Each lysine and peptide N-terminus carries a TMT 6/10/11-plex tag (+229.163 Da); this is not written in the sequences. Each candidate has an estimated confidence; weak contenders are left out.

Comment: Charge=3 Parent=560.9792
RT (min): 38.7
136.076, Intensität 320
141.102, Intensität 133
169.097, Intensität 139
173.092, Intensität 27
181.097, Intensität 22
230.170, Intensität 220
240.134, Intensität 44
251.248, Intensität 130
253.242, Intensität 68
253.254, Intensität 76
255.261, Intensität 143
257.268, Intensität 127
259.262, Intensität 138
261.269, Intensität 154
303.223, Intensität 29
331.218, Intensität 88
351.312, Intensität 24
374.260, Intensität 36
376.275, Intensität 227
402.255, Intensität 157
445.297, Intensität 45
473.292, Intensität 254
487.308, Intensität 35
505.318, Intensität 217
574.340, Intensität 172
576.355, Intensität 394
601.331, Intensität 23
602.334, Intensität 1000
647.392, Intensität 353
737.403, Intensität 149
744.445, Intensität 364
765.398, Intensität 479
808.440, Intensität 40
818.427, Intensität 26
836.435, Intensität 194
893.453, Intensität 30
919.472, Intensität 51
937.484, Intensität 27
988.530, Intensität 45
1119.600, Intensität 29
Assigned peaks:
- imm Y, 136.076
- int PA-28, 141.102
- int PA, 169.097
- int AT, 173.092
- intact tag, 230.170
- int PAA, 240.134
- a1, 303.223
- b1, 331.218
- a2, 374.260
- y1, 376.275
- b2, 402.255
- a3, 445.297
- b3, 473.292
- y2-18, 487.308
- y2, 505.318
- a4, 574.340
- y3, 576.355
- b4, 602.334
- y4, 647.392
- a5, 737.403
- y5, 744.445
- b5, 765.398
- a6, 808.440
- b6-18, 818.427
- b6, 836.435
- b7-18, 919.472
- b7, 937.484
Candidate peptides:
- TAAEYATPAAEK (prob. 99%)
Theoretical neutral mass: 1679.9136 Da
Intensity explained: 84%
Backbone bonds with an ion: 11 of 11
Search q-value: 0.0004
Observed mass: 1679.916 Da
Stretches of unproven order: none

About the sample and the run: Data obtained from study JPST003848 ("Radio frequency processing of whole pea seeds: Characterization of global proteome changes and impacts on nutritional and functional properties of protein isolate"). Species of origin: Lathyrus oleraceus subsp. oleraceus. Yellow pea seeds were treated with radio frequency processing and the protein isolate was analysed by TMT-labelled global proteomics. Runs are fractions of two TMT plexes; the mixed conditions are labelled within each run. Sample details: material: seed protein isolate. The protease used was trypsin. What were the spectra measured on? Q Exactive.